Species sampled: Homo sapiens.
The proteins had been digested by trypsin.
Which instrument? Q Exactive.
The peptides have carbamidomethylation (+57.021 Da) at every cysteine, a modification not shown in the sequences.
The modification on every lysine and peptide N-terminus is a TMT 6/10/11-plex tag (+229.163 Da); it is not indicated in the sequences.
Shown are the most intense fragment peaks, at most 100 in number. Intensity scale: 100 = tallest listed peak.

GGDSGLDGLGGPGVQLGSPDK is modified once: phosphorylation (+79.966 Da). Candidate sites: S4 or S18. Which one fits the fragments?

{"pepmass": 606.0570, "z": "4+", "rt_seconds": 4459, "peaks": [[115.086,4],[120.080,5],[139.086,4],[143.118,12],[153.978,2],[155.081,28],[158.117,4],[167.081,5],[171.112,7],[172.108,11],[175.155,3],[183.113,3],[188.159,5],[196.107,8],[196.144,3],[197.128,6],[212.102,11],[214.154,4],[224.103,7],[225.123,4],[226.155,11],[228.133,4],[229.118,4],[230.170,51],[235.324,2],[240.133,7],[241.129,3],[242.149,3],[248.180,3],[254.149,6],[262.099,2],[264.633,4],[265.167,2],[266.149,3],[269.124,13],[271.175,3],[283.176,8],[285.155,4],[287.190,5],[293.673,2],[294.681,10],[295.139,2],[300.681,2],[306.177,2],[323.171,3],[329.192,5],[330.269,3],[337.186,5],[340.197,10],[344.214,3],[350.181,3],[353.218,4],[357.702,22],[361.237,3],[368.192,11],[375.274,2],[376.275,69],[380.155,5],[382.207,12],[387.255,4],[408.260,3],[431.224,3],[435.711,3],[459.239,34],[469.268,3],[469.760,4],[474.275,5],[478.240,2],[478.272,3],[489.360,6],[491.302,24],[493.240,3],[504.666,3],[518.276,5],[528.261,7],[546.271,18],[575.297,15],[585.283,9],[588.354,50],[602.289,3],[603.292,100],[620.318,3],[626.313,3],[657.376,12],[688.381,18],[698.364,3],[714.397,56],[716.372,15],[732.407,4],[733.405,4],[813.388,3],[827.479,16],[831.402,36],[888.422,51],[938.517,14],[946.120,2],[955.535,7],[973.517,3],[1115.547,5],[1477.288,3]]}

The signal assigned to b5+ at 603.292, b7+ at 831.402 and b8+ at 888.422 is compatible with S18 and not with S4. It is on S18, making the peptide GGDSGLDGLGGPGVQLGS[Phospho]PDK.

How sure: confident
Interpreted peaks:
143.118  int. GL-CO
155.081  int. GP
171.112  int. GL
212.102  int. GGP
214.154  int. QL-CO
228.133  int. VQ
229.118  int. LD
230.170  whole tag
242.149  int. QL
254.149  int. PGV
269.124  int. GGPG
285.155  int. GVQ
287.190  b1+
294.681  y3++
329.192  y4-H3PO4++
344.214  b2+
357.702  y5-H3PO4++
376.275  y1+
382.207  int. PGVQ
459.239  b3+
474.275  y2-NH3+
478.272  y7-H3PO4++
491.302  y2+
518.276  a4+
528.261  b4-H2O+
546.271  b4+
575.297  a5+
585.283  b5-H2O+
588.354  y3+
603.292  b5+
657.376  y4-H3PO4+
688.381  a6+
698.364  b6-H2O+
714.397  y5-H3PO4+
716.372  b6+
813.388  b7-H2O+
827.479  y6-H3PO4+
831.402  b7+
888.422  b8+
955.535  y7-H3PO4+
1115.547  b11+